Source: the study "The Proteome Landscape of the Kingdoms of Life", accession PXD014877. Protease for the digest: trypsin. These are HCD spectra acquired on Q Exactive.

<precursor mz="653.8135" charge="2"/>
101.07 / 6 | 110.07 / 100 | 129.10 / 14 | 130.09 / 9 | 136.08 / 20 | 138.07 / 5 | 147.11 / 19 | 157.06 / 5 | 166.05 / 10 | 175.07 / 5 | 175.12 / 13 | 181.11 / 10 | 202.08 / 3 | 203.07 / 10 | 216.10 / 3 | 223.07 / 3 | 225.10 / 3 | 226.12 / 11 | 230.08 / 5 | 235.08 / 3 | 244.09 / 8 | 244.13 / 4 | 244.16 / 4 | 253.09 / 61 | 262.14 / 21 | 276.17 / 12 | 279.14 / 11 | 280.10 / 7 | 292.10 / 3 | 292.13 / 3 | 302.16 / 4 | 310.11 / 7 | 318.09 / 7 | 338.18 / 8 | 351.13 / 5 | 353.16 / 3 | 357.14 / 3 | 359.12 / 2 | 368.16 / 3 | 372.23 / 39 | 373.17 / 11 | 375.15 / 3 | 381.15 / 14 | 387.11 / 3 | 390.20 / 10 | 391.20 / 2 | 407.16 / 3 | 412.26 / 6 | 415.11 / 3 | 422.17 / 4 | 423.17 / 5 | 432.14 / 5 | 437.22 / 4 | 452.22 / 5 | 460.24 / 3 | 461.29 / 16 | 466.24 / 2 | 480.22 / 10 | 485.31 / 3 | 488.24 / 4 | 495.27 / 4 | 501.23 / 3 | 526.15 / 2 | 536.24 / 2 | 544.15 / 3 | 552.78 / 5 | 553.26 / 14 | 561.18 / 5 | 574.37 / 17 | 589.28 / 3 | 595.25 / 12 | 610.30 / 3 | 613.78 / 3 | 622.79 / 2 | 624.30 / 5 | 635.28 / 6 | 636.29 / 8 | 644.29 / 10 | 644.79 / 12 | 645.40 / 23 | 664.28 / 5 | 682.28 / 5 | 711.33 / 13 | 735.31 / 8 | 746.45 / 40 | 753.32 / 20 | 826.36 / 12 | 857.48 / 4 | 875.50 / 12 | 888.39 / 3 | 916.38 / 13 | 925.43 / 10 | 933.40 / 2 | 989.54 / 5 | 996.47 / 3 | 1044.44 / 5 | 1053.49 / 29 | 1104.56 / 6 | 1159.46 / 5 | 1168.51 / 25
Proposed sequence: SDDNETALK[Carbamidomethyl]TR - high
Modified residues: carbamidomethylation on K9
Explained intensity: 21%
Bonds covered: 10 of 10
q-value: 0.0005
Protein's organism: Gallus gallus
Precursor neutral mass: 1305.612 Da
Residues the ladder does not order: none
Marked peaks: 175.07 (a2), 175.12 (y1), 203.07 (b2), 276.17 (y2), 318.09 (b3), 359.12 (int DNE), 415.11 (b4-17), 432.14 (b4), 461.29 (y3), 495.27 (y8^2), 544.15 (b5-17), 552.78 (y9^2), 561.18 (b5), 574.37 (y4), 610.30 (y10^2), 645.40 (y5), 746.45 (y6), 857.48 (y7-18), 875.50 (y7), 989.54 (y8), 1104.56 (y9)